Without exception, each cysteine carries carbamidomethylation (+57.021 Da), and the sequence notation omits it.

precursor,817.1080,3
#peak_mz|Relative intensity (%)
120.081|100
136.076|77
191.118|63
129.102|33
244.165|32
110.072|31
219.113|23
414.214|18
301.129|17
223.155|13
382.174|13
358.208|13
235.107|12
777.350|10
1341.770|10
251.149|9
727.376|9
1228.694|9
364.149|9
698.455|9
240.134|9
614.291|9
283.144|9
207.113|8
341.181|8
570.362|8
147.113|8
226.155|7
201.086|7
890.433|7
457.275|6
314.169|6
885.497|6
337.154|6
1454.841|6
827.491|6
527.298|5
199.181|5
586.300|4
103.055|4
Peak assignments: 147.113 = y1 +K | 244.165 = y2 +P | 358.208 = y3 +N | 457.275 = y4 +V | 570.362 = y5 +I | 698.455 = y6 +K | 827.491 = y7 +E | 1228.694 = y11 | 1341.770 = y12 +I | 1454.841 = y13 +I | 219.113 = b2 +AF | 382.174 = b3 +Y | 129.102 = y1-H2O | 226.155 = y2-H2O | 341.181 = y3-NH3 | 191.118 = a2 | 201.086 = internal AE | 207.113 = internal YA-CO | 223.155 = internal HI-CO | 235.107 = internal YA | 251.149 = internal HI | 301.129 = internal YH | 314.169 = internal AEL | 364.149 = internal YAE | 414.214 = internal LYH | 527.298 = internal LYHI | 110.072 = imm(H) | 120.081 = imm(F) | 136.076 = imm(Y)
Sequence: AFYAELYHIISSNLEKIVNPK 99%
Theoretical neutral mass: 2448.3053 Da
Mass error: -1.3 ppm
Backbone bonds with an ion: 12 of 20
Protein match: Proteasome activator complex subunit 2 (PSME2, Q9UL46)
Residues: 211-231
Residues the ladder does not order: A1-F2, A4-H8, S11-L14

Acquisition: The sample was sourced from Homo sapiens. Recorded for this sample: material: peripheral blood mononuclear cells; treatment: untreated control; extract: cytoplasmic proteins; method: LC-MS/MS, Q Exactive. Proteolytic enzyme: trypsin. Fragmentation | HCD.